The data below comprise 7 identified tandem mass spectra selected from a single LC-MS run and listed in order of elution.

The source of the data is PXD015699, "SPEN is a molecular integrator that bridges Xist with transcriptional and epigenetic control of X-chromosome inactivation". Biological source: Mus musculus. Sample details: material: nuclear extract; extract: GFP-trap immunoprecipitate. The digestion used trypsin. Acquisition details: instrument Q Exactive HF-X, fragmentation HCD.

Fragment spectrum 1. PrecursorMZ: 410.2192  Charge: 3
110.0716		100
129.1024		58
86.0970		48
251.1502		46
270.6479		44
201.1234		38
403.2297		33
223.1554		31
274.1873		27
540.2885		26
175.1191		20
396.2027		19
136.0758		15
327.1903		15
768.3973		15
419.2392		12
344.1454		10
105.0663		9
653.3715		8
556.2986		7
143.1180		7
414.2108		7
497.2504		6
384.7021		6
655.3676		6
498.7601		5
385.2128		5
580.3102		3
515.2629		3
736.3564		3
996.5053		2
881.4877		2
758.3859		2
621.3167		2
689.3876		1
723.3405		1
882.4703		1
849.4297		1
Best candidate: TVYPDPRGAPR
Conf.: 90%
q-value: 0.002; Species: Mus musculus
Annotation: 175.12 y1 +R, 653.37 y6, 327.19 y6^2+, 768.40 y7 +D, 384.70 y7^2+, 136.08 Y immonium

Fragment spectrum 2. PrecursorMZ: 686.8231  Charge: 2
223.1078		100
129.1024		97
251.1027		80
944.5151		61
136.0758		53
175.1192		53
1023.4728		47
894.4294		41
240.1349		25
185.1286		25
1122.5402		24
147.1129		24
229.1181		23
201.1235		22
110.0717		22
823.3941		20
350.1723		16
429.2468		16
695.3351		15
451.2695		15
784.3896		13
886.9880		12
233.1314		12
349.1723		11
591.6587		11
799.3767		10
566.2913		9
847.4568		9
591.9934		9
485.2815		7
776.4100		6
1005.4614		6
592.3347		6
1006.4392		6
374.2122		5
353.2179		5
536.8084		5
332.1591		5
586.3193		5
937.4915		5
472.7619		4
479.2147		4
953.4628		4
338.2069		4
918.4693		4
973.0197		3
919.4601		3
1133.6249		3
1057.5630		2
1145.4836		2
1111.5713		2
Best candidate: SYVEAQEDYLR
Conf.: 99%
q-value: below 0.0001; Species: Mus musculus
Annotation: 175.12 y1 +R, 451.27 y3 +YL, 566.29 y4 +D, 695.34 y5 +E, 823.39 y6 +Q, 894.43 y7 +A, 1023.47 y8 +E, 1122.54 y9 +V, 251.10 b2 +SY, 350.17 b3 +V, 479.21 b4 +E, 1005.46 y8-H2O, 1006.44 y8-NH3, 332.16 b3-H2O, 223.11 a2, 201.12 internal VE-CO, 229.12 internal VE, 136.08 Y immonium

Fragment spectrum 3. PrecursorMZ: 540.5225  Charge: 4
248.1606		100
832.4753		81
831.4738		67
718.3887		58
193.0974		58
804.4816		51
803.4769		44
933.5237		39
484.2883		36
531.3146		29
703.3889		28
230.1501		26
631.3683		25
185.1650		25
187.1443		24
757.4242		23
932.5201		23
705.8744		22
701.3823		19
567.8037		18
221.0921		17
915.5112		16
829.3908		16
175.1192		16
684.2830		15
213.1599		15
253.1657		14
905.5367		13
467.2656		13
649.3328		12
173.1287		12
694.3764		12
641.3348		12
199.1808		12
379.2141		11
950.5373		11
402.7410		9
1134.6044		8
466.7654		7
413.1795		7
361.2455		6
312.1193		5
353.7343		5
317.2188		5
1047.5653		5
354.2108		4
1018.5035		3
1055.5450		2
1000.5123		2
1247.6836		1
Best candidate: GYGYGQGAGTLSTDKGESLGIK
Conf.: 90%
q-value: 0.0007; Species: Mus musculus
Annotation: 317.22 y3 +GIK, 1047.57 y10, 1134.60 y11 +S, 567.80 y11^2+, 1247.68 y12 +L, 221.09 b2 +GY, 694.38 y14-H2O^2+, 193.10 a2

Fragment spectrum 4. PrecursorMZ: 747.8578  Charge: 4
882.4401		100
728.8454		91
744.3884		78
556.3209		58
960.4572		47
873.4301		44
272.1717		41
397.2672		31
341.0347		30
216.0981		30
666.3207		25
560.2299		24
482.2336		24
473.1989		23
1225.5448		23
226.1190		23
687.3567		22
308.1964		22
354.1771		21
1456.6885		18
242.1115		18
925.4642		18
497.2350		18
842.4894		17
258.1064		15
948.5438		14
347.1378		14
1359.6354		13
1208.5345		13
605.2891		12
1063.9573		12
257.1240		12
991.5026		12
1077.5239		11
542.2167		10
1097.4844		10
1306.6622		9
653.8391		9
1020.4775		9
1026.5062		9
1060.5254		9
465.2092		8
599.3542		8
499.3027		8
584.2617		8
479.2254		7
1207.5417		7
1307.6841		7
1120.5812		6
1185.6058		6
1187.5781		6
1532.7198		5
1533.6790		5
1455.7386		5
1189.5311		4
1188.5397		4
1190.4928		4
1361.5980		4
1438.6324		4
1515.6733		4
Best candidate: SQQESPSPQQQPPLPPSSQSEGMGQVPR
Conf.: 99%
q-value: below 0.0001; Species: Mus musculus
Annotation: 272.17 y2 +PR, 499.30 y4 +QV, 556.32 y5 +G, 687.36 y6 +M, 744.39 y7 +G, 873.43 y8 +E, 960.46 y9 +S, 1359.64 y13, 1456.69 y14 +P, 728.85 y14^2+, 882.44 y17^2+ +PPL, 216.10 b2 +SQ, 473.20 b4 +QE, 560.23 b5 +S, 1097.48 b10, 1225.54 b11 +Q, 1532.72 b14 +PPL, 542.22 b5-H2O, 1207.54 b11-H2O, 226.12 internal PQ, 257.12 internal QQ, 258.11 internal QE, 308.20 internal PPL, 354.18 internal PQQ, 482.23 internal PQQQ, 497.24 internal PPSSQ, 666.32 internal PSPQQQ

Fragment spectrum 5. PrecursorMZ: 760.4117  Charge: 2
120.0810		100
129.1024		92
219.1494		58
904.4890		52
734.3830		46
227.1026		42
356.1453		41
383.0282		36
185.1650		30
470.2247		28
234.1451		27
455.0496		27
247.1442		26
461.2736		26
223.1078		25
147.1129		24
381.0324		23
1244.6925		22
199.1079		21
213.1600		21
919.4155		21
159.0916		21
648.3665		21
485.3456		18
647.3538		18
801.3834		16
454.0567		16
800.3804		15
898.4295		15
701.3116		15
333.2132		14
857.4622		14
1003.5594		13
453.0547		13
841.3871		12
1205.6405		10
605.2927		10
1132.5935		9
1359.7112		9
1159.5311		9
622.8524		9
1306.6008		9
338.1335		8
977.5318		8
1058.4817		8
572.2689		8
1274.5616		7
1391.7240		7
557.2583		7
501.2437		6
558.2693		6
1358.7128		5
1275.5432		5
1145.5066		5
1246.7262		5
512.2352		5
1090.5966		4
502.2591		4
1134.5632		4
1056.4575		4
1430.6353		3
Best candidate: KWDLSELPKFEK
Conf.: 99%
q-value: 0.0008; Species: Mus musculus
Annotation: 147.11 y1 +K, 648.37 y5, 977.53 y8 +SEL, 1205.64 y10 +DL, 1391.72 y11 +W, 129.10 y1-H2O, 120.08 F immonium, 159.09 W immonium

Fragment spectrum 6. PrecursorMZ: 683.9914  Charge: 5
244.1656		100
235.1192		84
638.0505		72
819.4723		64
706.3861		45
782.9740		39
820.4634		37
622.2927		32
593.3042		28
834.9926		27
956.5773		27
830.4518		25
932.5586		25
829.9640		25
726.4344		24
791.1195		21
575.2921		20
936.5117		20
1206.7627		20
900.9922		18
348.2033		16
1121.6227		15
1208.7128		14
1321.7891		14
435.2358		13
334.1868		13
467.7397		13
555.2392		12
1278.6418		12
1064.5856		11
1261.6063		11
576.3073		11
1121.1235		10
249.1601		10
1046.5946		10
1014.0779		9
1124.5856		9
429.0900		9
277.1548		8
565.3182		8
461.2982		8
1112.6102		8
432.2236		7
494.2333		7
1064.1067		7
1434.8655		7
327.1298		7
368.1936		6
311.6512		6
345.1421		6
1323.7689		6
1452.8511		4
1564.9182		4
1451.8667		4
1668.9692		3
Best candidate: LIPHVTSAINTELDPHILSASPSVISRPIIPK
Conf.: 90%
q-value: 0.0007; Species: Mus musculus
Annotation: 244.17 y2 +PK, 1206.76 y11, 1451.87 y14 +SAS, 726.43 y14^2+, 1564.92 y15 +L, 782.97 y15^2+, 956.58 y18^2+ +PHI, 638.05 y18^3+, 1014.08 y19^2+ +D, 819.47 b8, 932.56 b9 +I, 1046.59 b10 +N, 565.32 b11-H2O^2+, 327.13 internal NTE-H2O, 334.19 internal PHV, 345.14 internal NTE, 348.20 internal IPH, 435.24 internal PHVT, 593.30 internal PHVTSA

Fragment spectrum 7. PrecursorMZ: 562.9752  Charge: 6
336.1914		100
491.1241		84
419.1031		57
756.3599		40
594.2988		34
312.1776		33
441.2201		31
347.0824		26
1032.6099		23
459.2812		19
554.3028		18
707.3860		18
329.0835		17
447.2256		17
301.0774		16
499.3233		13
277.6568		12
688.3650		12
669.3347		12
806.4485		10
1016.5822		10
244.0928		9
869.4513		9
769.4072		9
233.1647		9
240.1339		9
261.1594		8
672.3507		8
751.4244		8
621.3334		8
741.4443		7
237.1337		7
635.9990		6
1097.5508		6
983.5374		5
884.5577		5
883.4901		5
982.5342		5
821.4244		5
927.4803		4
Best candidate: KGLSIIEKAEGDLIHQSQSLKDLISDLEHR
Conf.: 90%
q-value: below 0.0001; Species: Mus musculus
Annotation: 312.18 y2 +HR, 441.22 y3 +E, 554.30 y4 +L, 277.66 y4^2+, 669.33 y5 +D, 756.36 y6 +S, 869.45 y7 +I, 982.53 y8 +L, 1097.55 y9 +D, 636.00 y16^3+, 499.32 b5, 741.44 b7 +IE, 621.33 b12^2+, 983.54 y8 M+1